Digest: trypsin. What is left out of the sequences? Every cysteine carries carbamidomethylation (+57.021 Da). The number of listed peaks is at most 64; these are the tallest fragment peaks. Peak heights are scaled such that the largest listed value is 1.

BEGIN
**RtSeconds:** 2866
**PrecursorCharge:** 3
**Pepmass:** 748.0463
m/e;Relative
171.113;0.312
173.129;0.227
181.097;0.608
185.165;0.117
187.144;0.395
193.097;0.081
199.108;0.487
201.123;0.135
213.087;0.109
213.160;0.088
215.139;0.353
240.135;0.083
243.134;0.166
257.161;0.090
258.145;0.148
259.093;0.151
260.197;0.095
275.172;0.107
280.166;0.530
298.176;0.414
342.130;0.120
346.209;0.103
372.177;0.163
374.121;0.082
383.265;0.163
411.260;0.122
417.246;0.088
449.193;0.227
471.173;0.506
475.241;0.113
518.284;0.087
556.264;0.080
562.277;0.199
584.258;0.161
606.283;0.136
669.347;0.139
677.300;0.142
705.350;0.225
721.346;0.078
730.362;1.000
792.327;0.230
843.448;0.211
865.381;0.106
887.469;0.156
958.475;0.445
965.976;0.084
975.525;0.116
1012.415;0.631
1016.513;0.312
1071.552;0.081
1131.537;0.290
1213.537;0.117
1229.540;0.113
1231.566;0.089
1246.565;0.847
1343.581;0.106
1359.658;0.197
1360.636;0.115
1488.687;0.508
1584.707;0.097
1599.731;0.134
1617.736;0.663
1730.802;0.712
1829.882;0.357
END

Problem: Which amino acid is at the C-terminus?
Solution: Lysine, K.

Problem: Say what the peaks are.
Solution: y11 1246.565, y14 1617.736, int(PTV-18) 280.166, y13 1488.687, int(PTV) 298.176, a2 187.144, y16 1829.882, b2 215.139, y9 1016.513, y10 1131.537, y12 1359.658, int(IEE) 372.177, y8 887.469, y2-17 258.145, int(PTVIEE) 669.347, y14-18 1599.731, int(PTVI) 411.260, y11-17 1229.540, y2 275.172, y3 346.209, y2-18 257.161, y4 417.246, y17^2 965.976

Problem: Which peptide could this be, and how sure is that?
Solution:
1) ITPTVIEEIDDENAREAAQK (99%)
Likely also present: SIHHMVCM(+15.99)CLDIPDEEIK (3+, m/z 748.34): b2 201.123, y2 260.197, b4 475.241, y4 518.284, b5 606.283, b6 705.350, y6 730.362, y7 843.448, b7 865.381, y8 958.475, b8 1012.415, y9 1071.552